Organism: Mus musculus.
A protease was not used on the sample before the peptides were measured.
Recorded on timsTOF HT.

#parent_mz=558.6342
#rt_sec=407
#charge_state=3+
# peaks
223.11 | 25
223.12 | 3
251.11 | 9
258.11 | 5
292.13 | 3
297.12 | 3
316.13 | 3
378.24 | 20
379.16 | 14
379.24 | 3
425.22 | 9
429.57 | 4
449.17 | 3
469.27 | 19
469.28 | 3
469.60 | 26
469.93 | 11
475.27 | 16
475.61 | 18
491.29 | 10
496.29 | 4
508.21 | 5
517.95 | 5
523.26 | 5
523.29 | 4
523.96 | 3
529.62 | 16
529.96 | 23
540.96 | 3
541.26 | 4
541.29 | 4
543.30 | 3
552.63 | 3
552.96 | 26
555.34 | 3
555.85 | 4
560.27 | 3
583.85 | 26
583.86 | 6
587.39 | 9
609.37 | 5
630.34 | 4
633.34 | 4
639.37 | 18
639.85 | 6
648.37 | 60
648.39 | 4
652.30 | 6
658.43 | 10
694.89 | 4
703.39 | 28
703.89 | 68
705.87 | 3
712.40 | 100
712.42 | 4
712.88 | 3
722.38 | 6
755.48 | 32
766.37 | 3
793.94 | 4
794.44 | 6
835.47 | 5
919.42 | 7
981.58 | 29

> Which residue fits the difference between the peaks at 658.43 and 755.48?
The distance between the peaks is 97.05, which fits the residue mass of proline (P), 97.05.

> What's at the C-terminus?
Lysine [K].

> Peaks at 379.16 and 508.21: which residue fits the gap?
The gap amounts to 129.05; the matching residue is glutamate (E) at residue mass 129.04.

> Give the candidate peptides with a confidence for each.
1) SYQEGKPEPAKQALK, probability 99%

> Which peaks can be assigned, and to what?
m/z 223.11: a2
m/z 251.11: b2
m/z 258.11: QE internal
m/z 292.13: YQ internal
m/z 378.24: y7++
m/z 379.16: b3
m/z 475.27: y13+++
m/z 475.61: y13+++ iso1
m/z 491.29: y9++
m/z 496.29: PAKQA internal
m/z 508.21: b4
m/z 529.62: y14+++
m/z 529.96: y14+++ iso1
m/z 552.63: prec-H2O+++
m/z 552.96: prec-NH3+++
m/z 555.34: y10++
m/z 555.85: y10++ iso1
m/z 583.85: y11++
m/z 587.39: y5
m/z 609.37: PAKQAL internal
m/z 639.37: y12-H2O++
m/z 648.37: y12++
m/z 658.43: y6
m/z 703.39: y13-H2O++
m/z 703.89: y13-NH3++
m/z 712.40: y13++
m/z 755.48: y7
m/z 793.94: y14++
m/z 794.44: y14++ iso1
m/z 919.42: b8
m/z 981.58: y9